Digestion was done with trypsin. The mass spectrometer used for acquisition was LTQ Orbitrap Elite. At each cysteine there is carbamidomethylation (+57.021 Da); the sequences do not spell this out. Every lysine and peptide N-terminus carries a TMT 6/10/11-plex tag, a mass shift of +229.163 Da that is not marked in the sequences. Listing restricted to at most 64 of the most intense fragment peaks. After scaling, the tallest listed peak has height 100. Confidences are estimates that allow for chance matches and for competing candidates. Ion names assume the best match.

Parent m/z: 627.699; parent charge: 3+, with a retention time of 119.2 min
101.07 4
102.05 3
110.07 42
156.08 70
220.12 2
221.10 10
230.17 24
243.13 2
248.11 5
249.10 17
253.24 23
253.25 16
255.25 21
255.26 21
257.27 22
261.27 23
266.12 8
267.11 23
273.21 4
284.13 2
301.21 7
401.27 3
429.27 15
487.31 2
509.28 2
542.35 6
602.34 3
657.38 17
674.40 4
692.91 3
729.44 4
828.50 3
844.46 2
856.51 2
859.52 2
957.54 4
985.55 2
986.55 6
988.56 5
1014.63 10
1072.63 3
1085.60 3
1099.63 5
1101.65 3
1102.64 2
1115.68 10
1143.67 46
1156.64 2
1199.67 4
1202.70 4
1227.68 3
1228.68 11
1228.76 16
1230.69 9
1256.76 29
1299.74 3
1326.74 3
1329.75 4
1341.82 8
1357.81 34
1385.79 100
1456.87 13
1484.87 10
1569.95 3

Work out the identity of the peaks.
156.08 -> y1; 284.13 -> y2; 301.21 -> b1; 429.27 -> b2; 542.35 -> b3; 657.38 -> b4; 1014.63 -> b5; 1143.67 -> b6; 1256.76 -> b7; 1385.79 -> b8; 1484.87 -> b9; 266.12 -> y2-H2O; 267.11 -> y2-NH3; 273.21 -> a1; 401.27 -> a2; 1115.68 -> a6; 1228.76 -> a7; 1357.81 -> a8; 243.13 -> int. EL; 487.31 -> int. KE; 602.34 -> int. DKE; 729.44 -> int. KELE; 101.07 -> immonium Q; 102.05 -> immonium E; 110.07 -> immonium H; 230.17 -> tag ion

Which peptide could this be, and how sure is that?
AQIDKELEVLQH
Match probability: 99%
Alternatives: none close

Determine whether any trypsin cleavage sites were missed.
1 altogether: after K5.